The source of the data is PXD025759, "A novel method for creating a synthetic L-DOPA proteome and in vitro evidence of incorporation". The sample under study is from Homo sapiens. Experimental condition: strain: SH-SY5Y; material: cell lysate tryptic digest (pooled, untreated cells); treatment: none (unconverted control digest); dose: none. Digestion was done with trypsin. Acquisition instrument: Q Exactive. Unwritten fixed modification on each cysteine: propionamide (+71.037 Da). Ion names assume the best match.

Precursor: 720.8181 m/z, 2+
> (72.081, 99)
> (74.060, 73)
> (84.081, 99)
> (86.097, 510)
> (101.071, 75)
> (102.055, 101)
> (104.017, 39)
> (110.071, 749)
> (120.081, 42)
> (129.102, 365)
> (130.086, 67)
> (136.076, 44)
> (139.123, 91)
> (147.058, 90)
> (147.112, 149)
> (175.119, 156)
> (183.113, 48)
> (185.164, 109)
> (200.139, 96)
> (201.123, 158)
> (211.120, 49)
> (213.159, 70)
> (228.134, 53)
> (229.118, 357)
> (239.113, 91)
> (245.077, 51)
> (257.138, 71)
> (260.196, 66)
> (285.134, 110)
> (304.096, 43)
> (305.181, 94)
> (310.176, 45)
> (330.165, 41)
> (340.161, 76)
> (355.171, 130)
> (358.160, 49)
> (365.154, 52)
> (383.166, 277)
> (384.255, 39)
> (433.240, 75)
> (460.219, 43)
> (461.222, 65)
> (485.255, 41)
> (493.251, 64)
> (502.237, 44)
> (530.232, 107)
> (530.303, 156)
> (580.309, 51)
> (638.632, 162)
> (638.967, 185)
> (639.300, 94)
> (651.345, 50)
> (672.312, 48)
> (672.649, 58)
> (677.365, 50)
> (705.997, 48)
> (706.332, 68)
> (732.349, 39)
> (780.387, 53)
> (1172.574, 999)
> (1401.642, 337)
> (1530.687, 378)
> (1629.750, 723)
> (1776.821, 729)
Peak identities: immonium L/I (86.097), y1-H2O (129.102), b2 (229.118), a2 (201.123), y1 (147.112), immonium E (102.055), immonium K-NH3 (84.081), y3 (305.181), immonium Q (101.071), y4 (433.240), immonium T (74.060), y1-NH3 (130.086), y7 (780.387), y5 (580.309), y6 (651.345), b3 (358.160), immonium F (120.081), a3 (330.165)
Peptide call: LDECEEAFQGTK - very high
Mods: only the fixed ones
Calculated monoisotopic mass: 1439.6239 Da
Precursor mass error: -1.5 ppm
Intensity explained: 25%
Bond coverage: 8 of 11
Protein match: Proteasome activator complex subunit 3 (PSME3, P61289)
Residues: 89-100
Species: Homo sapiens
Neutral mass: 1439.622 Da
Order not fixed by the main ion series: L1-D2, C4-E5, G10-T11